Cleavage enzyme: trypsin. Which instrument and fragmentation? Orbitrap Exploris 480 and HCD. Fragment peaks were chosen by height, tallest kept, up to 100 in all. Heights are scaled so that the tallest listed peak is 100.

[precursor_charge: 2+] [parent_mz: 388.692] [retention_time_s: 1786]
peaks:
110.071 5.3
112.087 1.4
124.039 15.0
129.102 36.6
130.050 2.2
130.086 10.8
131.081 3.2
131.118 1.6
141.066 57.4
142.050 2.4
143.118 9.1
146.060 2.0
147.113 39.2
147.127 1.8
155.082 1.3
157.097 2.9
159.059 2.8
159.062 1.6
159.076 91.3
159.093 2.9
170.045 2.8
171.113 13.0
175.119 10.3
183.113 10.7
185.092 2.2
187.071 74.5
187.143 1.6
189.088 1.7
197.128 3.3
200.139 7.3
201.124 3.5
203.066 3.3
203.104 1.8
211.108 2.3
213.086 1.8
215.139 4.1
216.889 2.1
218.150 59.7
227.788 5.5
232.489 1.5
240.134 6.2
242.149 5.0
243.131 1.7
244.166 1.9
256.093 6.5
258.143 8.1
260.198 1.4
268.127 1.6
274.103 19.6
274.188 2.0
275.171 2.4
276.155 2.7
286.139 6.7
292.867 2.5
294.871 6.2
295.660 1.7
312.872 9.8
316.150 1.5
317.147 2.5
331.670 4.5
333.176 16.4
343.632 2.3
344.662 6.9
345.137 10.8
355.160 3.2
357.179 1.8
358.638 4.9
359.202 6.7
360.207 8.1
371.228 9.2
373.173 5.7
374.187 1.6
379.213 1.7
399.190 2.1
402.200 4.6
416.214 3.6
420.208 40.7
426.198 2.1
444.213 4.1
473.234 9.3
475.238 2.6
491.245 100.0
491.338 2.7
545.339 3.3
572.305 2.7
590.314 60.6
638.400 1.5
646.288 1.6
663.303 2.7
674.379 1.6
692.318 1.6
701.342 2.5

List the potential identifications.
{"GEVASDAK": "99%"}

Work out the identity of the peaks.
129.102 = y1-H2O | 130.086 = y1-NH3 | 143.118 = int. VA-CO | 147.113 = y1 | 159.076 = a2 | 171.113 = int. VA | 187.071 = b2 | 200.139 = y2-H2O | 201.124 = y2-NH3 | 203.066 = int. SD | 218.150 = y2 | 256.093 = int. ASD-H2O | 258.143 = a3 | 268.127 = b3-H2O | 274.103 = int. ASD | 286.139 = b3 | 295.660 = y6++ | 316.150 = y3-NH3 | 333.176 = y3 | 345.137 = int. ASDA | 357.179 = b4 | 373.173 = int. VASD | 402.200 = y4-H2O | 416.214 = a5 | 420.208 = y4 | 426.198 = b5-H2O | 444.213 = b5 | 473.234 = y5-H2O | 491.245 = y5 | 572.305 = y6-H2O | 590.314 = y6 | 701.342 = y7-H2O